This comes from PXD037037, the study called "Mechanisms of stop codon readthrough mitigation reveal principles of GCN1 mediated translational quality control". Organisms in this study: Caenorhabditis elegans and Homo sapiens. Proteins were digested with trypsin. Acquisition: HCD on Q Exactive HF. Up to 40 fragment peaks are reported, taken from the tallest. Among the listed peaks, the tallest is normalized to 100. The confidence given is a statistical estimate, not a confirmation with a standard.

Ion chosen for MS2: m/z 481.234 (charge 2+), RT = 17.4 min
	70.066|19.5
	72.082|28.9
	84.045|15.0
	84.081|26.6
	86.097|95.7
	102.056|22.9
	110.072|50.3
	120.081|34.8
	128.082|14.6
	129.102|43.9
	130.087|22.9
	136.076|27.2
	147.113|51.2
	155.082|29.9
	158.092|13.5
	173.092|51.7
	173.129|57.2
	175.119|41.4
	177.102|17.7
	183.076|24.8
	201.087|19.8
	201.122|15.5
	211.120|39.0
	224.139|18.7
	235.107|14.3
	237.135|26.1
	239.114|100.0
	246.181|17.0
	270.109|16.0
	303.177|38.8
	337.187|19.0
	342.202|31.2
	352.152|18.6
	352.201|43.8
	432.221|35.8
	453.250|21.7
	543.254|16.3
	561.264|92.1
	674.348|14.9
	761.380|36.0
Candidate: EASIEEQR
Probability correct: 99%
Modifications: none | Formula: C38H64N12O17 | Explained intensity: 40% | Bond coverage: 6 of 7 | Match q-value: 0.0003 | Taxon: Caenorhabditis elegans
Ion assignments:
	70.066|19.5 = ?
	72.082|28.9 = ?
	84.045|15.0 = Imm-E-H2O
	84.081|26.6 = ?
	86.097|95.7 = Imm-L/I
	102.056|22.9 = a1
	110.072|50.3 = ?
	120.081|34.8 = ?
	128.082|14.6 = ?
	129.102|43.9 = ?
	130.087|22.9 = ?
	136.076|27.2 = ?
	147.113|51.2 = ?
	155.082|29.9 = ?
	158.092|13.5 = y1-NH3
	173.092|51.7 = a2
	173.129|57.2 = ?
	175.119|41.4 = y1
	177.102|17.7 = ?
	183.076|24.8 = b2-H2O
	201.087|19.8 = b2
	201.122|15.5 = ?
	211.120|39.0 = ?
	224.139|18.7 = ?
	235.107|14.3 = ?
	237.135|26.1 = ?
	239.114|100.0 = ?
	246.181|17.0 = ?
	270.109|16.0 = b3-H2O
	303.177|38.8 = y2
	337.187|19.0 = ?
	342.202|31.2 = ?
	352.152|18.6 = ?
	352.201|43.8 = ?
	432.221|35.8 = y3
	453.250|21.7 = ?
	543.254|16.3 = y4-H2O
	561.264|92.1 = y4
	674.348|14.9 = y5
	761.380|36.0 = y6